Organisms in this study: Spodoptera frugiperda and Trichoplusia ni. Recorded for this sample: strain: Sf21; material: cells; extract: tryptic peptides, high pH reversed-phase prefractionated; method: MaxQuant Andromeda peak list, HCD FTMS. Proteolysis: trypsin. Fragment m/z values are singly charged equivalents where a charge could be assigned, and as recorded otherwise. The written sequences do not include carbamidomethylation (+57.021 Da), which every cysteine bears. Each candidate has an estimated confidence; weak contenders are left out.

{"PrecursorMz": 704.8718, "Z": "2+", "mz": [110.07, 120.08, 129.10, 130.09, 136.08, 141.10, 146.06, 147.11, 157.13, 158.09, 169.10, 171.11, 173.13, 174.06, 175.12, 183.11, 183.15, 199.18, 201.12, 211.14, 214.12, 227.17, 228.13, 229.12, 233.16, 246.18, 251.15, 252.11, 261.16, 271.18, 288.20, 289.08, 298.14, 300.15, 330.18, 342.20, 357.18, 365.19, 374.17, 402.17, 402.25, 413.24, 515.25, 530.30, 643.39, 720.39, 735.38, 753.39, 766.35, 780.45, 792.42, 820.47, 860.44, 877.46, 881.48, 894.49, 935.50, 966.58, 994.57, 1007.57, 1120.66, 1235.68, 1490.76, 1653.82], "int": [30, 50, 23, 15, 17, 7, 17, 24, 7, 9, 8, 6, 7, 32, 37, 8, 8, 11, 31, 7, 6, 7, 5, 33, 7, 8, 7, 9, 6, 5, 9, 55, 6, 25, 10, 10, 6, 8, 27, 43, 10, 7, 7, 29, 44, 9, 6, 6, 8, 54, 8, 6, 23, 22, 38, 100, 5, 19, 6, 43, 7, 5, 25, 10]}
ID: (ac)-MDLINHLQNLR (confidence 99%)
Chemical formula: C60H101N19O18S | Precursor mass error: -0.2 ppm | Backbone bonds with an ion: 10 of 10 | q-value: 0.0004 | Residues whose order the peaks leave open: none
Marked peaks: 894.49 y(7), 289.08 b(2), 780.45 y(6), 643.39 y(5), 1007.57 y(8), 402.17 b(3), 175.12 y(1), 229.12 internal-DL, 174.06 b(1), 201.12 internal-DL-CO, 110.07 Imm-H, 530.30 y(4), 374.17 a(3), 877.46 y(7)-NH3, 146.06 a(1), 199.18 internal-LI-CO, 342.20 internal-DLI, 402.25 y(3), 252.11 internal-NH, 288.20 y(2), 158.09 y(1)-NH3, 365.19 internal-INH, 766.35 b(6), 227.17 internal-LI, 515.25 b(4), 1120.66 y(9), 251.15 internal-HL, 271.18 y(2)-NH3, 1235.68 y(10), 228.13 internal-IN